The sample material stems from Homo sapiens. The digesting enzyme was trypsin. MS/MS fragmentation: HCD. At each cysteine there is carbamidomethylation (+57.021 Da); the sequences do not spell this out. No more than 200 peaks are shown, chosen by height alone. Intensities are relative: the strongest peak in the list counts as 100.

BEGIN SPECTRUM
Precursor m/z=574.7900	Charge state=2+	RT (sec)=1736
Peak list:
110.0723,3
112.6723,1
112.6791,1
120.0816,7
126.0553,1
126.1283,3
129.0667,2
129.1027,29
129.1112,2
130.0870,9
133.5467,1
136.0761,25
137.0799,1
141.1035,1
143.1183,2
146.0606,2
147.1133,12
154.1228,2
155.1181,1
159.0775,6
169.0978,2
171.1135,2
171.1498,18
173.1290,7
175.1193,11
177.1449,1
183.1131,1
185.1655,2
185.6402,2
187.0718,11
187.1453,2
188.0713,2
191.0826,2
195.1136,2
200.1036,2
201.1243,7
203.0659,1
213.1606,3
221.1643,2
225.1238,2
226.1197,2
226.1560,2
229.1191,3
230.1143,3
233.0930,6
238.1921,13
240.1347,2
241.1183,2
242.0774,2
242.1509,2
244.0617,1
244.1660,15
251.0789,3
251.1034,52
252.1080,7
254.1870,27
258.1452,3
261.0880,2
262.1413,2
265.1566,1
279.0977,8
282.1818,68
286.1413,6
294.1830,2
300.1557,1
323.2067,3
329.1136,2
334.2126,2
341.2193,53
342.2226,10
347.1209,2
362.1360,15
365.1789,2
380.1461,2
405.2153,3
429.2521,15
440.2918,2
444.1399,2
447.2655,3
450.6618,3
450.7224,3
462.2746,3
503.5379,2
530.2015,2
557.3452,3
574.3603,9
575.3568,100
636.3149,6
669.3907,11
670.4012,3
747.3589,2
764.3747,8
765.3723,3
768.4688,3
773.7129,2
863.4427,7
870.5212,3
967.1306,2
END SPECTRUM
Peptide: DYTVTQVPPK with an M+1 precursor - strong, 90%
Modified residues: none | Elemental formula: C52H82N12O17 | Theoretical neutral mass: 1146.5921 Da | Explained intensity: 36% | Bonds covered: 7 of 9 | Protein's organism: Homo sapiens | Neutral mass: 1147.565 Da (M+1 peak) | Stretches of unproven order: D1-Y2, T5-Q6
Peak labels: y3 = 341.2193, a2 = 251.1034, y1-H2O = 129.1027, immonium Y = 136.0761, b3-H2O = 362.1360, y2 = 244.1660, y1 = 147.1133, y6 = 669.3907, y3 iso1 = 342.2226, y1-NH3 = 130.0870, b2 = 279.0977, a2 iso1 = 252.1080, y3-H2O = 323.2067, y7 = 768.4688, y4 = 440.2918, y2-H2O = 226.1560, b3 = 380.1461, b2-H2O = 261.0880, internal VPP = 294.1830, immonium Y iso1 = 137.0799